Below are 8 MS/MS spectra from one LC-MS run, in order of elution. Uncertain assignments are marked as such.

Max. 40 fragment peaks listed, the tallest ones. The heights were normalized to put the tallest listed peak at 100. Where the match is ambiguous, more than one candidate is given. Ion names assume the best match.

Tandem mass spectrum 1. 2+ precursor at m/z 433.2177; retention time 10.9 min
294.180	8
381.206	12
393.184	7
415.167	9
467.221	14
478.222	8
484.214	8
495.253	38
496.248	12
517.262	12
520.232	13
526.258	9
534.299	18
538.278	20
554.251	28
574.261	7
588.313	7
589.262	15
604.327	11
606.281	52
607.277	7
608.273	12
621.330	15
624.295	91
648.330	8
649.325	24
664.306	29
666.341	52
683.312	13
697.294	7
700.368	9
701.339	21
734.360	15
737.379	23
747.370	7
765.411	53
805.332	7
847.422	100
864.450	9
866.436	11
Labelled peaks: 294.18 (y2 +FK); 495.25 (y4 +NS); 624.30 (y5 +E); 737.38 (y6 +L); 478.22 (y4-NH3); 606.28 (y5-H2O); 467.22 (b4-H2O); 554.25 (b5-H2O)
Assignment: QLENSFK [0.98]
Monoisotopic mass: 864.4341 Da
Share of listed intensity explained: 32%
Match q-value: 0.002

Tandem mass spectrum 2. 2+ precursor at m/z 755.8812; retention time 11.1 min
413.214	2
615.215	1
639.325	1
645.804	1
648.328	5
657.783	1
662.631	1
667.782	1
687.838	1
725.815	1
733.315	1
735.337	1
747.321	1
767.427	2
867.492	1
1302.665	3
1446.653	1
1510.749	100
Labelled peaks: 1302.67 (y13)
Assignment: HAPLTSVATNGAESR [0.60]; none of these [0.40]

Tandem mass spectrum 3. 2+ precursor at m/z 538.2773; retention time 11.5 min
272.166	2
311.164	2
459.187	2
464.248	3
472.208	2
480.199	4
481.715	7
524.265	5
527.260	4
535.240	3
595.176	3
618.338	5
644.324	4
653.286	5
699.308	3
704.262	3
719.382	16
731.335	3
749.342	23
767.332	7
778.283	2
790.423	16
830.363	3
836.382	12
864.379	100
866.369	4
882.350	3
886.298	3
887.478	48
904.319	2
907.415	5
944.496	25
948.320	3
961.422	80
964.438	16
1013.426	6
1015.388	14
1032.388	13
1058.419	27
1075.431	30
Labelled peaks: 618.34 (y6); 719.38 (y7 +T); 790.42 (y8 +A); 887.48 (y9 +P); 944.50 (y10 +G); 830.36 (b9)
Assignment: MGPATETAAVK [0.95]
Monoisotopic mass: 1074.5379 Da
Share of listed intensity explained: 22%
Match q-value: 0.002

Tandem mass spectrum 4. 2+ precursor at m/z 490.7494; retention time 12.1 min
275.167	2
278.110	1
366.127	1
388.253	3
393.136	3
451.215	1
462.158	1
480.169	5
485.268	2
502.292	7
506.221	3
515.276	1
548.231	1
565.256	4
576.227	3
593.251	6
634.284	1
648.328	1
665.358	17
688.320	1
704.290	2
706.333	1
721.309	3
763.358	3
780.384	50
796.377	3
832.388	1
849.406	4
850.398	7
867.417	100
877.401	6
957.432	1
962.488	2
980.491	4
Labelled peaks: none
Assignment: no confident match

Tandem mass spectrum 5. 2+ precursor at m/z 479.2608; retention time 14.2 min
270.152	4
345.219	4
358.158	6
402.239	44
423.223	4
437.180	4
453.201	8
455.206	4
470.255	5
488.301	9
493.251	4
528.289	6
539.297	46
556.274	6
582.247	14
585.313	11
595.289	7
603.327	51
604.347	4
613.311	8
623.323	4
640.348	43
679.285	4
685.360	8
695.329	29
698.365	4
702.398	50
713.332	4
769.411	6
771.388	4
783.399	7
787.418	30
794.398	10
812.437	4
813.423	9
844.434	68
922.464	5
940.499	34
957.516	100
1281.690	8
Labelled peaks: 345.22 (y3 +IGR); 402.24 (y4 +G); 539.30 (y5 +H); 270.15 (y5^2); 640.35 (y6 +T); 787.42 (y7 +F); 844.43 (y8 +G); 556.27 (b5); 613.31 (b6 +G); 783.40 (b8 +IG); 623.32 (y6-NH3); 769.41 (y7-H2O); 595.29 (b6-H2O); 528.29 (a5); 470.26 (prec-H2O^2); 957.52 (prec)
Assignment: LGFTHGIGR [0.99]
Monoisotopic mass: 956.5192 Da
Share of listed intensity explained: 57%
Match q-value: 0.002

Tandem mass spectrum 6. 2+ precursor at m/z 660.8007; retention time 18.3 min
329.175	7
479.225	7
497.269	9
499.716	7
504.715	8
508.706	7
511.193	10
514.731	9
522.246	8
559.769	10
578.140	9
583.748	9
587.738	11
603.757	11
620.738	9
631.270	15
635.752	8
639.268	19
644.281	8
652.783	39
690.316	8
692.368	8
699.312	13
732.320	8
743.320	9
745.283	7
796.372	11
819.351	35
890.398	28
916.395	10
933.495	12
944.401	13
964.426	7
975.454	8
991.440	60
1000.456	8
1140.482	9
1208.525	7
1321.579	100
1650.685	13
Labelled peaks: 690.32 (y5); 819.35 (y6 +E); 890.40 (y7 +A); 991.44 (y8 +T)
Assignment: LSETAEEWEAR [0.90]
Monoisotopic mass: 1319.5994 Da
Share of listed intensity explained: 22%
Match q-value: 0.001

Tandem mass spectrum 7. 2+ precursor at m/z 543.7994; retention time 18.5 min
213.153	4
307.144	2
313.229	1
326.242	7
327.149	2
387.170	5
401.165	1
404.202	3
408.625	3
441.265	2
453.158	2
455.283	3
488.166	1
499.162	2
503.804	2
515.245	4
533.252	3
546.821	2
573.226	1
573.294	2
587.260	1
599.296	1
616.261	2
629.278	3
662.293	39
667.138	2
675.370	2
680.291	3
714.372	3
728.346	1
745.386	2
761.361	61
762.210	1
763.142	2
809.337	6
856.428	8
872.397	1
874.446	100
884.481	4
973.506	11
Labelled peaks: 533.25 (y4); 662.29 (y5 +E); 761.36 (y6 +V); 874.45 (y7 +L); 973.51 (y8 +V); 326.24 (b3 +LVL); 515.25 (y4-H2O); 856.43 (y7-H2O); 441.27 (internal-VLVE)
Assignment: LVLVEEQEK [0.95]
Monoisotopic mass: 1085.5968 Da
Share of listed intensity explained: 77%
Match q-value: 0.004

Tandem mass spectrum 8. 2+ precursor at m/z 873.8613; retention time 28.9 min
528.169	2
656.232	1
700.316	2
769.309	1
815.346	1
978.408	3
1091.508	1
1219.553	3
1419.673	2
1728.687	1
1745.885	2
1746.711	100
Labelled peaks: none
Assignment: not identified

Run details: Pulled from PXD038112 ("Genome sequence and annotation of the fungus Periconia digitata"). The sample under study is from Periconia digitata. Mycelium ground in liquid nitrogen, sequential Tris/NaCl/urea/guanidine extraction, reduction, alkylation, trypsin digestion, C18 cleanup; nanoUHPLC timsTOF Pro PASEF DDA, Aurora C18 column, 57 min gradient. The sample: strain: Y3 (CNCM I-4278); material: mycelium. Proteins were cut into peptides with trypsin. The instrument in this experiment was timsTOF Pro.